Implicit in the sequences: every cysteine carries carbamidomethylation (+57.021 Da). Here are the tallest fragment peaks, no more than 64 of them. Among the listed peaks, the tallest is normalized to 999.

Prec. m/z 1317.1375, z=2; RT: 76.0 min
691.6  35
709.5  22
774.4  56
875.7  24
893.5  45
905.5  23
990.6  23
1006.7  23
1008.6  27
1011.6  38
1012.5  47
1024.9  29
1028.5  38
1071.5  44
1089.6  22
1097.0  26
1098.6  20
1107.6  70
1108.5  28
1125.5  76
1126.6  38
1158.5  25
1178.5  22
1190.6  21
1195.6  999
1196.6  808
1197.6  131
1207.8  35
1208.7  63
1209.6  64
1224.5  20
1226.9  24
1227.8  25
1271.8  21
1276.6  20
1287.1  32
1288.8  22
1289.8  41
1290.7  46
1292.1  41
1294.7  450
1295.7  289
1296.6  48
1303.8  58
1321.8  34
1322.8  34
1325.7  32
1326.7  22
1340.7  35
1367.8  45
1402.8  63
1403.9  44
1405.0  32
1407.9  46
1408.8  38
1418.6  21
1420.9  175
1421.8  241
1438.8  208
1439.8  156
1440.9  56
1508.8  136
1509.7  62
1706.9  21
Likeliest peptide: SYLTMLTTDVTLVPSPYTGDDSTR (probable, 90%)
PTMs: none | Precursor error: +1.0 ppm | Intensity explained: 73% | Precursor neutral mass: 2632.260 Da | Residues the ladder does not order: S1-L6, T7-V10, P16-R24
Fragment ions: b6-H2O+ = 691.6; b6+ = 709.5; b8-H2O+ = 893.5; b9-H2O+ = 1008.6; y9+ = 1011.6; y10+ = 1098.6; b10-H2O+ = 1107.6; b10-H2O+ 13C = 1108.5; y11-NH3+ = 1178.5; y11+ = 1195.6; y11+ 13C = 1196.6; b11-H2O+ = 1208.7; y12-H2O+ = 1276.6; y12+ = 1294.7; y12+ 13C = 1295.7; b12-H2O+ = 1321.8; b12-H2O+ 13C = 1322.8; y13+ = 1407.9; y13+ 13C = 1408.8; b13-H2O+ = 1420.9; b13-NH3+ = 1421.8; b13+ = 1438.8; b13+ 13C = 1439.8; y14+ = 1508.8; y14+ 13C = 1509.7

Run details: Derived from Cutibacterium granulosum DSM 20700. Digestion of the proteins employed trypsin. Recorded with CID fragmentation (instrument: Orbitrap Fusion Lumos). Low-resolution MS/MS; allow 0.5 m/z on fragment masses.